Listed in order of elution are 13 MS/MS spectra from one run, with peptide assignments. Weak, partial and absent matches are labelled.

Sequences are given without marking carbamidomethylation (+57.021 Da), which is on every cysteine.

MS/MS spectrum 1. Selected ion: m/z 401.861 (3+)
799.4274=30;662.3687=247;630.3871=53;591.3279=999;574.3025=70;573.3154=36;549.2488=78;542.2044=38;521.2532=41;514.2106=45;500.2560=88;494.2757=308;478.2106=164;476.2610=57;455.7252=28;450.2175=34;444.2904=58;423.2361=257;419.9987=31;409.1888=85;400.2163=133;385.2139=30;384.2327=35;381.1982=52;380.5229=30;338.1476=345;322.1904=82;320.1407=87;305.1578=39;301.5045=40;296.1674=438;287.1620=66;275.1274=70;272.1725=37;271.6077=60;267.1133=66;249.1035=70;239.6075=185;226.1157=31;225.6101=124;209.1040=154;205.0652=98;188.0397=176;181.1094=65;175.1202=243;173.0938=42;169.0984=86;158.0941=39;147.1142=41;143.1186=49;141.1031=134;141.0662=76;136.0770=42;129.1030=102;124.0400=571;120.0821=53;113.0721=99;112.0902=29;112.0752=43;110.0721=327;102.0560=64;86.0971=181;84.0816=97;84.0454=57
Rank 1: GM[Oxidation]AEHAPATFR (firm, 99%)
Monoisotopic mass: 1202.5502 Da; Measured neutral mass: 1202.561 Da
What each peak is: 175.12 [y1], 322.19 [y2], 423.24 [y3], 494.28 [y4], 591.33 [y5], 296.17 [y5++], 662.37 [y6], 799.43 [y7], 400.22 [y7++], 500.26 [y9++], 205.07 [b2], 542.20 [b5], 271.61 [b5++], 158.09 [y1-NH3], 305.16 [y2-NH3], 476.26 [y4-H2O], 573.32 [y5-H2O], 574.30 [y5-NH3], 287.16 [y5-H2O++], 141.07 [b2-CH4SO], 478.21 [b5-CH4SO], 549.25 [b6-CH4SO], 514.21 [a5], 141.10 [int AP-CO], 169.10 [int AP], 173.09 [int AT], 181.11 [int HA-CO], 209.10 [int HA], 338.15 [int AEH], 84.05 [immonium E-H2O], 102.06 [immonium E], 110.07 [immonium H], 120.08 [immonium F]

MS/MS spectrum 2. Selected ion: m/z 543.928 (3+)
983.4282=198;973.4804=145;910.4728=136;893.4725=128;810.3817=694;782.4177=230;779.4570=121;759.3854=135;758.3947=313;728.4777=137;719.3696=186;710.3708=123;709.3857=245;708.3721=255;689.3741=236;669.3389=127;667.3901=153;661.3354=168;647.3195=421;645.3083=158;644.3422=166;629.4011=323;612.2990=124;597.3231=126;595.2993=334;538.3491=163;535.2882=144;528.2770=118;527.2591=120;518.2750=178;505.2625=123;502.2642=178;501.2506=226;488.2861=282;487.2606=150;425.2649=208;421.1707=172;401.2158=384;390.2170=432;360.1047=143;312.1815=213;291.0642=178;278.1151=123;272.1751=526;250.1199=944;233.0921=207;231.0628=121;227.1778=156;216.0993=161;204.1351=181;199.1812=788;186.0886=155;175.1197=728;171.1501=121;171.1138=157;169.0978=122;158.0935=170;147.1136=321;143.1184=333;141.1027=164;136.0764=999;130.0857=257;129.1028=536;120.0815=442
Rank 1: SQM[Oxidation]EEVQDELIHR (good, 90%)
Monoisotopic mass: 1628.7464 Da; Measured neutral mass: 1628.762 Da
What each peak is: 175.12 [y1], 312.18 [y2], 425.26 [y3], 538.35 [y4], 667.39 [y5], 782.42 [y6], 910.47 [y7], 216.10 [b2], 158.09 [y1-NH3]
Another precursor seems to contribute: NYYEQWGK (2+, m/z 544.25): 147.11 [y1], 204.14 [y2], 278.12 [b2], 390.22 [y3], 518.28 [y4], 647.32 [y5], 810.38 [y6]

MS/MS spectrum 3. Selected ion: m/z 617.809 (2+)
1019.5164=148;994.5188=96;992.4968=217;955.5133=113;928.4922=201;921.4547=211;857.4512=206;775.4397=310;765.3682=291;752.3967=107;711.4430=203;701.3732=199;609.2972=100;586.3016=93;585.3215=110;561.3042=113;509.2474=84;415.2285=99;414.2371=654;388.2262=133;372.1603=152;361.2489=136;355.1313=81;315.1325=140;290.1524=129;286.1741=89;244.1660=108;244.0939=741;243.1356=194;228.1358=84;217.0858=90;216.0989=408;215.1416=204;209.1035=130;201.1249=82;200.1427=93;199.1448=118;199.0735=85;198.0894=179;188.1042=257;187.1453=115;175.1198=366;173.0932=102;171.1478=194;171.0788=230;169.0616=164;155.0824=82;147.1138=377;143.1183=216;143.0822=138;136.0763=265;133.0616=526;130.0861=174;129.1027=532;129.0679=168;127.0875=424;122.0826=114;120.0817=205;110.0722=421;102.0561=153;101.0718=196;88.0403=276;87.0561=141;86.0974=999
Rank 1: NTDEPM[Oxidation]GITLK (good, 90%)
Monoisotopic mass: 1233.5911 Da; Measured neutral mass: 1233.603 Da
What each peak is: 147.11 [y1], 361.25 [y3], 775.44 [y7], 388.23 [y7++], 1019.52 [y9], 216.10 [b2], 129.10 [y1-H2O], 130.09 [y1-NH3], 711.44 [y7-CH4SO], 955.51 [y9-CH4SO], 198.09 [b2-H2O], 199.07 [b2-NH3], 87.06 [a1], 188.10 [a2], 609.30 [p-NH3++], 86.10 [immonium L/I], 88.04 [immonium D], 102.06 [immonium E]

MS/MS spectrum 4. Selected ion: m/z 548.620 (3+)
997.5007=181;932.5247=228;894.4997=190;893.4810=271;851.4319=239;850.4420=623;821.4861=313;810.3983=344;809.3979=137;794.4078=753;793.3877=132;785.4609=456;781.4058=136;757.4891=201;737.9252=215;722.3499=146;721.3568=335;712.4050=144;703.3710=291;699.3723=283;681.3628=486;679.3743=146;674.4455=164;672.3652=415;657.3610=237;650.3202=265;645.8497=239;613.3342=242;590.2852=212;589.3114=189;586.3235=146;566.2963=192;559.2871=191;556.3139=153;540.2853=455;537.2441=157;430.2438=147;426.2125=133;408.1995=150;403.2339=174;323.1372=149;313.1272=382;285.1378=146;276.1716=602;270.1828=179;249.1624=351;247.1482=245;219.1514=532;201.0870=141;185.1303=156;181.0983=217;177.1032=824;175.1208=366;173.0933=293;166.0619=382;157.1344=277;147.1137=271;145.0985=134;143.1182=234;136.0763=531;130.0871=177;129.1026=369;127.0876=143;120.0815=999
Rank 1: LPIDENQLALEM[Oxidation]NK (good, 90%)
Monoisotopic mass: 1642.8236 Da; Measured neutral mass: 1642.838 Da
What each peak is: 147.11 [y1], 537.24 [y4], 650.32 [y5], 721.36 [y6], 810.40 [b7], 129.10 [y1-H2O], 130.09 [y1-NH3], 586.32 [y5-CH4SO], 657.36 [y6-CH4SO], 793.39 [b7-NH3]

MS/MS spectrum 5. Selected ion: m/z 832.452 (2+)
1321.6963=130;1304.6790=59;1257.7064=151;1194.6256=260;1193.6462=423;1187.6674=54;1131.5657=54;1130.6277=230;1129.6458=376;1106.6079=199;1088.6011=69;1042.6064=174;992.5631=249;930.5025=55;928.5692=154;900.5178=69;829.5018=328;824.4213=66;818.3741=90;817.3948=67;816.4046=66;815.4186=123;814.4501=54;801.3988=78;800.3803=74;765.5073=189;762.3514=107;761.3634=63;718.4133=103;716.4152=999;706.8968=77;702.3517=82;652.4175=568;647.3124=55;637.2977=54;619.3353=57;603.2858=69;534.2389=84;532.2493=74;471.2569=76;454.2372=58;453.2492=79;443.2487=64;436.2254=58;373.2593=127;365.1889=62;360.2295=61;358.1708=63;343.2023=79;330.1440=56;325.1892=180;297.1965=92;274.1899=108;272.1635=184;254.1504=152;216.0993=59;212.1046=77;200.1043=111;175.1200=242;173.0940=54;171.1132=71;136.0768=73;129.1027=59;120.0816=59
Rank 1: LGTAQSNYLPM[Oxidation]VVVR (firm, 99%)
Monoisotopic mass: 1662.8763 Da; Measured neutral mass: 1662.889 Da
What each peak is: 175.12 [y1], 274.19 [y2], 373.26 [y3], 716.42 [y6], 829.50 [y7], 992.56 [y8], 1106.61 [y9], 1193.65 [y10], 1321.70 [y11], 171.11 [b2], 272.16 [b3], 343.20 [b4], 471.26 [b5], 652.42 [y6-CH4SO], 765.51 [y7-CH4SO], 928.57 [y8-CH4SO], 1042.61 [y9-CH4SO], 1129.65 [y10-CH4SO], 1257.71 [y11-CH4SO], 1304.68 [y11-NH3], 254.15 [b3-H2O], 325.19 [b4-H2O], 453.25 [b5-H2O], 454.24 [b5-NH3], 817.39 [b8-H2O], 818.37 [b8-NH3], 173.09 [int TA], 200.10 [int AQ], 216.10 [int QS], 330.14 [int QSN], 136.08 [immonium Y]

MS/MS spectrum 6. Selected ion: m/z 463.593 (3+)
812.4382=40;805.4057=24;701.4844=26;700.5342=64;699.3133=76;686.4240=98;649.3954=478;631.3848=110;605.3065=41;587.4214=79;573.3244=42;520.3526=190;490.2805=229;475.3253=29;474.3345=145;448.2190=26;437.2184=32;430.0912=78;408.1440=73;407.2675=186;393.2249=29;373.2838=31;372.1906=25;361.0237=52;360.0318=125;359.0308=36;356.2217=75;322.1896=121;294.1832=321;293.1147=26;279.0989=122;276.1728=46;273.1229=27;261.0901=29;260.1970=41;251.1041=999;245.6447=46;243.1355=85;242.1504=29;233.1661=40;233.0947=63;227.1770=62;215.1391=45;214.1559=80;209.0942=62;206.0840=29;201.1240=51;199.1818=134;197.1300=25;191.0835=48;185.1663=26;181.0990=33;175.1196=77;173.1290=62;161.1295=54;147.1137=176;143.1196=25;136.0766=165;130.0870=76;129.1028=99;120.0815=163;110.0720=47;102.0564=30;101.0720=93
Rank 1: GSQVLVTVDPAFR (good, 90%)
Monoisotopic mass: 1387.7460 Da; Measured neutral mass: 1387.757 Da
What each peak is: 175.12 [y1], 322.19 [y2], 393.22 [y3], 490.28 [y4], 245.64 [y4++], 605.31 [y5], 273.12 [b3], 372.19 [b4], 101.07 [immonium Q], 120.08 [immonium F]

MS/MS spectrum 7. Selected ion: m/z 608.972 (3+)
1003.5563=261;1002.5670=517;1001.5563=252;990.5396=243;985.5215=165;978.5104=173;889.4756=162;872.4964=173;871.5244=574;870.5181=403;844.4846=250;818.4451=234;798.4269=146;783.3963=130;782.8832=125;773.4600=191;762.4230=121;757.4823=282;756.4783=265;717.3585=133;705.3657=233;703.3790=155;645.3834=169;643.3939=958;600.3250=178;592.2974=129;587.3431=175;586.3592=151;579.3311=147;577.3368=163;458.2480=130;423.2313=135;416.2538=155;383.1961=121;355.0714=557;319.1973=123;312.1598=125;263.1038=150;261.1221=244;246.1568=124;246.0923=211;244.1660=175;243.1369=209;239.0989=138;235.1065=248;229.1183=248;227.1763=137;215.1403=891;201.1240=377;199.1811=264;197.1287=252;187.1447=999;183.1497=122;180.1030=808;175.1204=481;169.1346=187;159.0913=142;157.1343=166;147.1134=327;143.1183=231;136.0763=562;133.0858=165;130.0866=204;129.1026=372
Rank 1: LM[Oxidation]LESQEFDHFLATK (good, 90%)
Monoisotopic mass: 1823.8764 Da; Measured neutral mass: 1823.894 Da
What each peak is: 147.11 [y1], 319.20 [y3], 978.51 [y8], 782.88 [y13++], 261.12 [b2], 129.10 [y1-H2O], 130.09 [y1-NH3], 197.13 [b2-CH4SO]

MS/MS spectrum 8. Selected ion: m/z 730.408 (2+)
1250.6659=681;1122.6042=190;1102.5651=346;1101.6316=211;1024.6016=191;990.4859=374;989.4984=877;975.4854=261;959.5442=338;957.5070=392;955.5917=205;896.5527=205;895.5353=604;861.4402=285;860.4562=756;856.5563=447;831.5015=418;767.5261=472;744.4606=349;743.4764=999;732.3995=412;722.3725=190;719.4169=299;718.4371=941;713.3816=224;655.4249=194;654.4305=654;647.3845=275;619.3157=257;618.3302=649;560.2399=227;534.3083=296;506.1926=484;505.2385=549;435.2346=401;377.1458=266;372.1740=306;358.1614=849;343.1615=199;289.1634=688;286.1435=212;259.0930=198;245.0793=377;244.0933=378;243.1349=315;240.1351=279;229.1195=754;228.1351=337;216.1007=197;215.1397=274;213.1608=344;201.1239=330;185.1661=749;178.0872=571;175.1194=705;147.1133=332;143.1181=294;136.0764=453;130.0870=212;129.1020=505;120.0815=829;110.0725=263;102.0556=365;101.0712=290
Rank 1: GSLNEQIALVLM[Oxidation]R (good, 90%)
Monoisotopic mass: 1458.7864 Da; Measured neutral mass: 1458.801 Da
What each peak is: 175.12 [y1], 435.23 [y3], 534.31 [y4], 647.38 [y5], 718.44 [y6], 831.50 [y7], 654.43 [y6-CH4SO], 240.14 [b3-H2O], 101.07 [immonium Q], 102.06 [immonium E]

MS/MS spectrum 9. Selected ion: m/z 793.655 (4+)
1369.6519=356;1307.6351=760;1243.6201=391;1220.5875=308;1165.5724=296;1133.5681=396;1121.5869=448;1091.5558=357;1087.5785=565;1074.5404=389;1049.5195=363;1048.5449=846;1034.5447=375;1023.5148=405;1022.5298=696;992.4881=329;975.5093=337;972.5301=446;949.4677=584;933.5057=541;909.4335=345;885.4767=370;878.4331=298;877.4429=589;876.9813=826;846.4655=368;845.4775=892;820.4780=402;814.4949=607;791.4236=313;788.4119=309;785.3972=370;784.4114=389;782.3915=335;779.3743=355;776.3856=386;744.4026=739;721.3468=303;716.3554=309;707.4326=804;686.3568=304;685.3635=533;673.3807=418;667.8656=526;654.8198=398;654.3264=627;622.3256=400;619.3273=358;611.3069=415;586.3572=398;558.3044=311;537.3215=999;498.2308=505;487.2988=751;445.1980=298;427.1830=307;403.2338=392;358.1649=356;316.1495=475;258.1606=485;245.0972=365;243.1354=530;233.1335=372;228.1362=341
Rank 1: LEDSLWVSLTDQHVQLPM[Oxidation]AM[Oxidation]TAENLAVK (tentative, 60%)
Measured neutral mass: 3170.591 Da
What each peak is: 673.38 [y6], 845.48 [y8], 1307.64 [y12], 654.33 [y12++], 1121.59 [y20++], 243.14 [b2], 358.16 [b3], 445.20 [b4], 622.33 [y12-CH4SO++], 427.18 [b4-H2O], 1369.65 [b12-H2O]

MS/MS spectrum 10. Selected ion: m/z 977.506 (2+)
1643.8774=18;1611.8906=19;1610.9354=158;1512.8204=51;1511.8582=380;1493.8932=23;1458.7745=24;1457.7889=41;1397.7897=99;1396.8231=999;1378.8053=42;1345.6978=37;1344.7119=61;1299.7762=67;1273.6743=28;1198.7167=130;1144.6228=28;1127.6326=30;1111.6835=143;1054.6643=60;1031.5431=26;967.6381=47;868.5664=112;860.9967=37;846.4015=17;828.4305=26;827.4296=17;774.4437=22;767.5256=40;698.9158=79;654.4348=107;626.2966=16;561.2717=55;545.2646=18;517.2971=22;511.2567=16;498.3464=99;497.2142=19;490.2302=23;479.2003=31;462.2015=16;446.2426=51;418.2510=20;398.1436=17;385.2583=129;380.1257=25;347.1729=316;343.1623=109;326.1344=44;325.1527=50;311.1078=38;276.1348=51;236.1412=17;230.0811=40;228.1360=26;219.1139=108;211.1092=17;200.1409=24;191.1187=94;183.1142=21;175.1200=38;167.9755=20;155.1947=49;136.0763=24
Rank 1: YM[Oxidation]SVIAELEQSGLGAELK (good, 90%)
Monoisotopic mass: 1952.9765 Da; Measured neutral mass: 1952.997 Da
What each peak is: 517.30 [y5], 774.44 [y8], 1031.54 [y10], 1144.62 [y11], 1273.67 [y12], 1344.71 [y13], 1457.79 [y14], 1643.88 [y16], 311.11 [b2], 398.14 [b3], 497.21 [b4], 380.13 [b3-H2O], 479.20 [b4-H2O], 136.08 [immonium Y]

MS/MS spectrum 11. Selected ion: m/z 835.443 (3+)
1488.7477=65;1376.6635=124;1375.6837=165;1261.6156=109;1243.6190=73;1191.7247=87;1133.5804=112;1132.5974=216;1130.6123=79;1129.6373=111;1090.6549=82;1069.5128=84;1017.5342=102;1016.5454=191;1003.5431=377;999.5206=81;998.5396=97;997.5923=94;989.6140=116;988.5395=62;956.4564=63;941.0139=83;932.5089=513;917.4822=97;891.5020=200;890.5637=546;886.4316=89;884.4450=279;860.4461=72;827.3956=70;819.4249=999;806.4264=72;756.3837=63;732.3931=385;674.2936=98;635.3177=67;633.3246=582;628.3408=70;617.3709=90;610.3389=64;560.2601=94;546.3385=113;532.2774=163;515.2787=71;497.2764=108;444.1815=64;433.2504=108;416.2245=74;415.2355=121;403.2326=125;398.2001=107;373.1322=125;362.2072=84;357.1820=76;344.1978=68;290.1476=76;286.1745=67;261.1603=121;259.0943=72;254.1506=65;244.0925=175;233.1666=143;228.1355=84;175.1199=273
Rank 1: FLTALAQDGVINEEALSVTELDR (firm, 99%)
Monoisotopic mass: 2503.2806 Da; Measured neutral mass: 2503.307 Da
What each peak is: 175.12 [y1], 290.15 [y2], 403.23 [y3], 532.28 [y4], 633.32 [y5], 732.39 [y6], 819.42 [y7], 932.51 [y8], 1003.54 [y9], 1132.60 [y10], 1261.62 [y11], 1375.68 [y12], 1488.75 [y13], 261.16 [b2], 362.21 [b3], 433.25 [b4], 546.34 [b5], 617.37 [b6], 860.45 [b8], 917.48 [b9], 1016.55 [b10], 1129.64 [b11], 1243.62 [y11-H2O], 344.20 [b3-H2O], 415.24 [b4-H2O], 998.54 [b10-H2O], 999.52 [b10-NH3], 233.17 [a2], 228.14 [int IN], 244.09 [int QD], 259.09 [int EE], 357.18 [int INE]

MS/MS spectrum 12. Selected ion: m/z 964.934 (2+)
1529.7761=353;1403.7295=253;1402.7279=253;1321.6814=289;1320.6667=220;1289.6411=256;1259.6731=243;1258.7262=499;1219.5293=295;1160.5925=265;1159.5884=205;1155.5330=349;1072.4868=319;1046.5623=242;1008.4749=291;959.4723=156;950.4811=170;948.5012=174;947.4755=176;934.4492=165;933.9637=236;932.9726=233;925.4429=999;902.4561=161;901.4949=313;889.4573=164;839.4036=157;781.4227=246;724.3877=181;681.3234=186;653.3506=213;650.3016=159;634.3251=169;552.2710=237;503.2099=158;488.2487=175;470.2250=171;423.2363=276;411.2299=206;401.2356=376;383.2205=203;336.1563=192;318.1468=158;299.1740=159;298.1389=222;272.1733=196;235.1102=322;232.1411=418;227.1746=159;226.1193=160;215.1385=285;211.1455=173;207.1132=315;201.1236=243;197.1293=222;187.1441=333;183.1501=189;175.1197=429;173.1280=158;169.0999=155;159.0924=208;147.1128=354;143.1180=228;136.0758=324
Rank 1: SFTCTLFM[Oxidation]PFEEFEK (firm, 99%)
Monoisotopic mass: 1927.8372 Da; Measured neutral mass: 1927.853 Da
What each peak is: 147.11 [y1], 552.27 [y4], 681.32 [y5], 925.44 [y7], 1072.49 [y8], 1219.53 [y9], 235.11 [b2], 336.16 [b3], 1008.47 [y8-CH4SO], 318.15 [b3-H2O], 207.11 [a2]

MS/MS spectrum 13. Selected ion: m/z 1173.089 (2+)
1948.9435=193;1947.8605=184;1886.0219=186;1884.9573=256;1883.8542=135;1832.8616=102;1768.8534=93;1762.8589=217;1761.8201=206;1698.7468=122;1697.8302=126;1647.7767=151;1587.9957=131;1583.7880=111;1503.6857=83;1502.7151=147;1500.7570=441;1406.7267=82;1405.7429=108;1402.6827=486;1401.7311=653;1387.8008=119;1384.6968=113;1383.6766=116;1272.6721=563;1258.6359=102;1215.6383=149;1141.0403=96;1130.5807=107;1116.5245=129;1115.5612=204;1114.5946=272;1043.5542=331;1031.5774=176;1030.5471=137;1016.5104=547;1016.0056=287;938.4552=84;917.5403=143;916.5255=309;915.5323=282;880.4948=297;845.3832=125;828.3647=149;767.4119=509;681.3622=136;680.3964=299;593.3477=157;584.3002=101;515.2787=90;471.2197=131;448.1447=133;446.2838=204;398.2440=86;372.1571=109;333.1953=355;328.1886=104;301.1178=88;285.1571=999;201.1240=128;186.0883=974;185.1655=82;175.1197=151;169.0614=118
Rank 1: GQVIDANM[Oxidation]VEGTAYLSSFLWK (firm, 99%)
Monoisotopic mass: 2344.1409 Da; Measured neutral mass: 2344.163 Da
What each peak is: 333.20 [y2], 446.28 [y3], 593.35 [y4], 767.41 [y6], 880.49 [y7], 1043.55 [y8], 1114.59 [y9], 1215.64 [y10], 1272.67 [y11], 1401.73 [y12], 1500.76 [y13], 1647.78 [y14], 1761.82 [y15], 1832.86 [y16], 186.09 [b2], 285.16 [b3], 398.24 [b4], 584.30 [b6], 845.38 [b8], 1383.68 [y12-H2O], 1384.70 [y12-NH3], 169.06 [b2-NH3], 828.36 [b8-NH3], 201.12 [int LS], 328.19 [int VID]

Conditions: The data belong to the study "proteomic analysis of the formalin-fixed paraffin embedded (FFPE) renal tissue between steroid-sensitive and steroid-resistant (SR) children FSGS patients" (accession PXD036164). The sample originates from Homo sapiens. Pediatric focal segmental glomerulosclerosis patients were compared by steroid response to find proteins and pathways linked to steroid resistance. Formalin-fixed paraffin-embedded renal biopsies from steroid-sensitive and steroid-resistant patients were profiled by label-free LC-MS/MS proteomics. Recorded for this sample: material: kidney biopsy, formalin-fixed paraffin-embedded; clinical group: focal segmental glomerulosclerosis (children). Digestion protease: trypsin. MS instrument: Q Exactive HF | fragmentation: HCD.